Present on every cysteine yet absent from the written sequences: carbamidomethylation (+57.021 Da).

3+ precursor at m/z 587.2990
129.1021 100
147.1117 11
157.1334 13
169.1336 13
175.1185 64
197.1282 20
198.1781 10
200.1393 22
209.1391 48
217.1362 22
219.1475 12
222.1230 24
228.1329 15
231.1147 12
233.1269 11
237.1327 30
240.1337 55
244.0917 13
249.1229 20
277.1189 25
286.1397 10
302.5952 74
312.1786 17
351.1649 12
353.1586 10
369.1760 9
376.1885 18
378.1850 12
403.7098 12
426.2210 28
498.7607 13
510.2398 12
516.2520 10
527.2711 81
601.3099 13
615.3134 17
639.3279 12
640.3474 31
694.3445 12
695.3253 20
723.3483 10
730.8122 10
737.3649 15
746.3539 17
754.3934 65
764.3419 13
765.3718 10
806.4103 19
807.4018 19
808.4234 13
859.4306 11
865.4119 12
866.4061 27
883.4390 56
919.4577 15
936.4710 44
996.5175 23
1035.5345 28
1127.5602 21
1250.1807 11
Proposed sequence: EKEFVMLENLTNHR
Conf.: 99%
Formula: C76H122N22O24S
Matched intensity: 53%
Bonds covered: 9 of 13
Species: Aspergillus brasiliensis
Observed mass: 1758.875 Da
Assignments:
* 527.2711 = y4
* 754.3934 = y6
* 175.1185 = y1
* 883.4390 = y7
* 240.1337 = b2-H2O
* 640.3474 = y5
* 426.2210 = y3
* 866.4061 = y7-NH3
* 277.1189 = int(EF)
* 996.5175 = y8
* 200.1393 = int(NL-CO)
* 1127.5602 = y9
* 249.1229 = int(EF-CO)
* 807.4018 = y13-NH3++
* 376.1885 = int(EFV)
* 615.3134 = b5-H2O
* 746.3539 = b6-H2O
* 312.1786 = y2
* 228.1329 = int(NL)
* 737.3649 = y6-NH3
* 498.7607 = y8++
* 244.0917 = int(EN)
* 510.2398 = y4-NH3
* 378.1850 = int(FVM)
* 865.4119 = y7-H2O
* 231.1147 = int(VM)
* 859.4306 = b7-H2O
* 353.1586 = int(TNH)
* 516.2520 = b4-H2O
* 369.1760 = b3-H2O

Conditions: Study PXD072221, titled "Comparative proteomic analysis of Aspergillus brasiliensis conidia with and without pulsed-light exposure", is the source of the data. The sample comes from Aspergillus brasiliensis CBS 101740. Shotgun proteomics compared Aspergillus brasiliensis conidia exposed to a high-fluence pulsed-light treatment (xenon lamp) with untreated conidia, to assess molecular alterations such as oxidative damage. Four biological replicates per condition, label-free. Conditions of this sample: strain: CBS 101740; material: conidia; treatment: untreated control; dose: 0 J/cm2. The proteins had been digested by trypsin. Acquisition instrument: Q Exactive HF.